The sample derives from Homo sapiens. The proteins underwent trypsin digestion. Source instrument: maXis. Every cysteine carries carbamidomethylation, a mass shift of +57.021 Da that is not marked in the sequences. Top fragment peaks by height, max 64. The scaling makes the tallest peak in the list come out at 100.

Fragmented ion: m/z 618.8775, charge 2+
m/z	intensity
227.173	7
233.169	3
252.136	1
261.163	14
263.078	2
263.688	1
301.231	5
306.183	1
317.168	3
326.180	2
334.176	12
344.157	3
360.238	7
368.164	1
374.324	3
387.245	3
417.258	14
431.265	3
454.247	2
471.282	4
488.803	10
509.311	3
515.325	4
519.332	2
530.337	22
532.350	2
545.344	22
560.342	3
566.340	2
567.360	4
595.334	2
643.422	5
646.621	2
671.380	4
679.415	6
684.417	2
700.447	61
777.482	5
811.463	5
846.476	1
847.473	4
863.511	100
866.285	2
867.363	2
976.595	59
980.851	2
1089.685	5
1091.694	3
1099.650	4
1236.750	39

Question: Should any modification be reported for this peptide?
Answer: The answer is no.

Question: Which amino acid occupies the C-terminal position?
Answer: R, arginine.

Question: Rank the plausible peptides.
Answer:
1. FLLYGLLGGKR (0.99)

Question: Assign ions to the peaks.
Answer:
- a2, 233.169
- b2, 261.163
- int(LYG), 334.176
- y3, 360.238
- y4, 417.258
- y9^2+, 488.803
- y5, 530.337
- y10^2+, 545.344
- y6, 643.422
- y7, 700.447
- y8-NH3, 846.476
- y8, 863.511
- y9, 976.595
- y10, 1089.685
- parent, 1236.750

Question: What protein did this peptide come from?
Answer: Tenascin-X (TNXB, P22105), residues 3515 to 3525.

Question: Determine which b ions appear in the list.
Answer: b2.

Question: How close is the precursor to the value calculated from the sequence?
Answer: That is an error of +1.1 ppm, since the calculated m/z is 618.8768.

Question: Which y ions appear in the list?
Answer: y3, y4, y5, y6, y7, y8, y9 and y10.